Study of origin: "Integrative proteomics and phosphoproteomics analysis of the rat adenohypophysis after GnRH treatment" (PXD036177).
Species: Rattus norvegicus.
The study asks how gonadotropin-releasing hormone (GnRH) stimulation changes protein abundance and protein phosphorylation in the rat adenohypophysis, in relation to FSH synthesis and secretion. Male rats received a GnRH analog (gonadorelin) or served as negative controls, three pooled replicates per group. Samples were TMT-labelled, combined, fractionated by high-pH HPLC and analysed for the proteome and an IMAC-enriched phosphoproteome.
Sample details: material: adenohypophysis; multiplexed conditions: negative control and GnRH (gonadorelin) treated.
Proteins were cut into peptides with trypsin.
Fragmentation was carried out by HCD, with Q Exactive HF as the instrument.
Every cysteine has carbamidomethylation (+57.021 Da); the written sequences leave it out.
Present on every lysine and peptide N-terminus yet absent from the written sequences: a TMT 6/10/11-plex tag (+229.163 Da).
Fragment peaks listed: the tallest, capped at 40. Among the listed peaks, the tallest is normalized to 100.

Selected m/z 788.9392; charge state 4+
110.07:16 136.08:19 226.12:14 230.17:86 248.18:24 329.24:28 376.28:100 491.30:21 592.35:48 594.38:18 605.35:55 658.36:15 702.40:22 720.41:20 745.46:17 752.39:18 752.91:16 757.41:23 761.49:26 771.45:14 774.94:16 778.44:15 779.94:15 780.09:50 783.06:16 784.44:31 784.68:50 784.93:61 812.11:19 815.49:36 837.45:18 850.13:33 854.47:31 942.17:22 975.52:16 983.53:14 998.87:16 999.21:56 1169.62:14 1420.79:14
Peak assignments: 376.28 is y1 +K | 491.30 is y2 +D | 592.35 is y3 +T | 720.41 is y4 +Q | 1169.62 is y16^2 | 780.09 is y16^3 | 850.13 is y18^3 +PL | 942.17 is y20^3 +FE | 329.24 is b1 +V | 605.35 is b3 +FE | 702.40 is b4 +P | 815.49 is b5 +L | 854.47 is b18^3 | 784.44 is prec-H2O^4 | 784.68 is prec-NH3^4 | 110.07 is imm(H) | 136.08 is imm(Y) | 230.17 is intact tag | 784.93 is prec-NH3^4 M+1
Suggested sequence: VFEPLPHENKPLTLSSYQTDK + a sodium ion in place of a proton (+21.982 Da) (site open)
Certainty: weak
Also possible: none
Precursor neutral mass: 3151.728 Da